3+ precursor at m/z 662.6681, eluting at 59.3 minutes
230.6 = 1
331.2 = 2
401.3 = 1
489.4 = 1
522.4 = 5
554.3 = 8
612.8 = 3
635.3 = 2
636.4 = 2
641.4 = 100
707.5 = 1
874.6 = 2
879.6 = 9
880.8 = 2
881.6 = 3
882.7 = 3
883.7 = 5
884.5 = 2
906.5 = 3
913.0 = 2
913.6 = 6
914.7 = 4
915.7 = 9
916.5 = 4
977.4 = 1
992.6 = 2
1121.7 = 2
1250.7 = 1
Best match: [TMTpro]-ALFAGDIEEM[Oxidation]EERR
Estimated confidence: 90%
Elemental formula: C78[13C]7H137N21[15N]2O29S
Calculated monoisotopic mass: 1984.9849 Da
Share of listed intensity explained: 17%
Cleavages seen: 9 of 13
From protein: Zinc phosphodiesterase ELAC protein 2 (ELAC2, Q9BQ52)
Location: 769-782
Protein's organism: Homo sapiens
Neutral mass: 1984.982 Da
Labelled peaks: [(331.2, "y2"), (489.4, "b2"), (554.3, "y8^2"), (636.4, "b3"), (707.5, "b4"), (879.6, "b6"), (906.5, "b13^2"), (992.6, "b7"), (1121.7, "b8"), (1250.7, "b9")]

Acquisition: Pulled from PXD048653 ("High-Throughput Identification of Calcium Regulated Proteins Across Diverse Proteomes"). Organism(s): Homo sapiens. Recorded for this sample: strain: HEK293T; material: cell lysate, soluble fraction after heating; treatment: thermal gradient 42-62 °C (PISA); fraction: 2. Digest: trypsin. Instrument = Orbitrap Eclipse; fragmentation = CID. Fragments were measured at unit resolution, so match them within 0.5 m/z.